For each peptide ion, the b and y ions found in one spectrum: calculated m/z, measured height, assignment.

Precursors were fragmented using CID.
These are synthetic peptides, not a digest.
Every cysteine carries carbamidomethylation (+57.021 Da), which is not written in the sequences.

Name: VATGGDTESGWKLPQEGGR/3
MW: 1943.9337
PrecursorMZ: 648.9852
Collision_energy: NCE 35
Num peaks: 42
232.140 1 y2
272.160 2 b3
273.635 1 y5++
289.162 1 y3
322.162 5 y6++
329.182 1 b4
378.704 3 y7++
386.203 1 b5
418.204 1 y4
442.751 4 y8++
501.230 2 b6
535.791 2 y9++
546.263 1 y5
564.301 3 y10++
595.278 3 b12++
602.278 1 b7
607.817 15 y11++
643.316 32 y6
672.339 3 y12++
700.346 1 b14++
722.863 11 y13++
731.321 1 b8
756.400 5 y7
764.376 1 b15++
780.376 5 y14++
808.887 19 y15++
818.353 1 b9
828.897 1 b16++
837.398 31 y16++
857.408 1 b17++
875.374 1 b10
884.495 1 y8
885.918 1 b18++
887.921 100 y17++
923.440 12 y18++
1061.453 1 b11
1070.574 1 y9
1127.596 1 y10
1189.548 1 b12
1214.628 1 y11
1302.632 1 b13
1559.745 1 y14

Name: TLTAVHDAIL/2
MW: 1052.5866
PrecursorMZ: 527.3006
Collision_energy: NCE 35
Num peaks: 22
215.139 16 b2
245.186 11 y2
312.179 1 b6++
316.187 3 b3
316.223 3 y3
334.192 1 y6++
387.224 2 b4
405.211 14 b8++
420.235 4 y8++
431.250 1 y4
461.753 100 b9++
476.777 1 y9++
486.292 3 b5
568.309 6 y5
623.351 3 b6
667.377 5 y6
738.378 8 b7
738.414 8 y7
809.415 54 b8
839.462 50 y8
922.499 97 b9
952.546 1 y9

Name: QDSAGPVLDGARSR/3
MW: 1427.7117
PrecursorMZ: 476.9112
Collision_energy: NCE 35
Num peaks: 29
175.119 3 y1
209.630 1 y3++
244.093 6 b2
245.148 2 y4++
262.151 1 y2
273.659 26 y5++
331.125 19 b3
331.172 19 y6++
387.714 46 y7++
402.162 3 b4
437.249 6 y8++
459.183 11 b5
485.775 100 y9++
489.289 1 y4
514.286 79 y10++
546.311 3 y5
549.804 20 y11++
556.236 1 b6
584.291 3 b12++
593.320 23 y12++
627.807 1 b13++
650.834 6 y13++
655.305 1 b7
661.338 1 y6
768.389 1 b8
774.422 1 y7
883.416 1 b9
940.437 1 b10
970.543 1 y9

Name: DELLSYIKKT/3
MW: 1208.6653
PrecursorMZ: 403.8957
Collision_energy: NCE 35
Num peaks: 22
120.066 2 y1
245.077 29 b2
245.173 29 y4++
248.160 1 y2
326.705 2 y5++
358.161 5 b3
370.221 17 y6++
376.255 4 y3
426.763 39 y7++
471.245 1 b4
481.763 1 b8++
483.305 100 y8++
489.340 1 y4
545.811 3 b9++
547.826 3 y9++
558.277 1 b5
652.403 1 y5
721.340 1 b6
739.435 2 y6
834.424 1 b7
852.519 1 y7
962.519 1 b8

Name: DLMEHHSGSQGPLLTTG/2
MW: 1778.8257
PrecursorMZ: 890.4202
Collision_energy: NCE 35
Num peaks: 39
278.135 1 y3
360.159 1 b3
391.219 2 y4
454.190 1 b8++
489.201 1 b4
497.706 1 b9++
504.303 1 y5
561.735 2 b10++
590.246 5 b11++
601.356 6 y6
626.260 5 b5
638.772 12 b12++
646.323 1 y13++
658.377 9 y7
695.314 100 b13++
710.844 1 y14++
751.856 78 b14++
763.319 9 b6
776.365 5 y15++
786.436 4 y8
802.380 30 b15++
832.907 15 y16++
850.351 8 b7
852.904 22 b16++
873.468 7 y9
907.373 4 b8
930.489 2 y10
994.405 6 b9
1017.521 3 y11
1122.463 26 b10
1154.580 5 y12
1179.485 16 b11
1276.537 1 b12
1291.639 4 y13
1389.622 12 b13
1420.682 1 y14
1502.706 6 b14
1551.722 1 y15
1603.753 1 b15

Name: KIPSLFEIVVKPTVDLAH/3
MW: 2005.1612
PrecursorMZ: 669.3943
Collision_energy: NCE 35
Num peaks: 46
227.114 1 y2
228.116 1 y4++
242.186 2 b2
270.181 1 b5++
328.174 1 y6++
339.239 1 b3
340.198 1 y3
376.701 1 y7++
408.237 1 b7++
426.271 1 b4
440.748 1 y8++
455.225 1 y4
464.779 1 b8++
490.282 1 y9++
514.313 1 b9++
539.355 1 b5
539.816 1 y10++
554.293 1 y5
563.847 1 b10++
596.358 3 y11++
655.341 1 y6
660.880 3 y12++
676.421 1 b12++
686.424 1 b6
734.414 2 y13++
752.394 7 y7
776.479 1 b14++
790.956 1 y14++
815.466 1 b7
833.993 5 b15++
834.472 5 y15++
880.489 2 y8
882.998 100 y16++
890.535 1 b16++
926.053 5 b17++
928.550 1 b8
939.540 5 y17++
979.557 2 y9
1027.619 1 b9
1078.625 1 y10
1126.687 2 b10
1191.710 1 y11
1254.782 1 b11
1320.752 1 y12
1467.821 1 y13
1667.937 1 y15

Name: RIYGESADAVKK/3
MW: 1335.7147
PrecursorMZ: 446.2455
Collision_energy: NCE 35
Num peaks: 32
147.113 12 y1
187.642 1 y3++
217.132 1 b3++
223.160 21 y4++
270.192 13 b2
275.208 14 y2
280.674 19 y5++
310.164 3 b5++
316.192 21 y6++
353.680 9 b6++
359.708 94 y7++
374.276 22 y3
424.230 18 y8++
433.256 52 b3
452.740 2 y9++
482.230 8 b9++
490.277 27 b4
531.764 5 b10++
534.272 5 y10++
560.340 100 y5
590.814 11 y11++
595.812 7 b11++
619.320 83 b5
631.377 31 y6
706.352 36 b6
718.409 25 y7
777.389 9 b7
847.452 1 y8
892.416 9 b8
963.453 3 b9
1062.521 10 b10
1067.537 1 y10

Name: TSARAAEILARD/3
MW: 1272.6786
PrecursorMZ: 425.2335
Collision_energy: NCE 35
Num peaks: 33
134.045 1 y1
181.095 1 y3++
189.087 10 b2
208.616 1 b4++
237.637 21 y4++
244.135 1 b5++
260.124 1 b3
279.653 5 b6++
290.146 8 y2
294.179 26 y5++
344.175 31 b7++
358.701 2 y6++
361.183 99 y3
394.219 1 y7++
400.717 52 b8++
416.225 4 b4
429.738 1 y8++
457.259 58 b9++
474.267 100 y4
487.262 2 b5
492.777 4 b10++
507.788 4 y9++
543.307 63 y10++
558.299 8 b6
570.828 19 b11++
586.823 15 y11++
587.351 37 y5
687.342 46 b7
716.394 6 y6
787.431 1 y7
800.426 29 b8
858.468 1 y8
913.510 1 b9

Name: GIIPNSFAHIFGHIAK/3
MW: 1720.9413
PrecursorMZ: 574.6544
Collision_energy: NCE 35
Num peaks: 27
171.113 3 b2
218.150 1 y2
284.197 28 b3
331.234 1 y3
381.250 1 b4
393.237 1 y7++
461.767 1 y8++
495.293 1 b5
525.314 1 y5
525.790 1 b10++
582.325 1 b6
599.324 1 b11++
614.335 1 y11++
627.835 1 b12++
671.357 4 y12++
672.383 2 y6
696.365 1 b13++
729.393 1 b7
752.907 1 b14++
776.425 100 y14++
785.467 1 y7
788.425 1 b15++
800.430 1 b8
922.526 1 y8
937.489 1 b9
993.563 1 y9
1140.631 1 y10

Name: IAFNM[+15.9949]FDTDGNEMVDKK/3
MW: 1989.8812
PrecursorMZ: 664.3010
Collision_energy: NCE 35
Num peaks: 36
185.128 1 b2
245.155 1 y4++
275.208 5 y2
310.675 1 y5++
332.197 1 b3
375.197 1 y6++
390.235 1 y3
432.218 1 y7++
446.240 1 b4
460.729 5 y8++
489.303 1 y4
518.242 2 y9++
568.766 7 y10++
593.275 2 b5
620.344 4 y5
699.814 13 y12++
740.344 2 b6
749.386 1 y6
773.332 12 y13++
830.353 32 y14++
855.371 3 b7
863.429 1 y7
903.887 100 y15++
920.451 3 y8
939.406 39 y16++
956.418 1 b8
1035.478 1 y9
1071.445 2 b9
1128.467 1 b10
1136.525 1 y10
1242.510 1 b11
1251.552 1 y11
1371.552 1 b12
1398.621 1 y12
1502.593 1 b13
1716.688 1 b15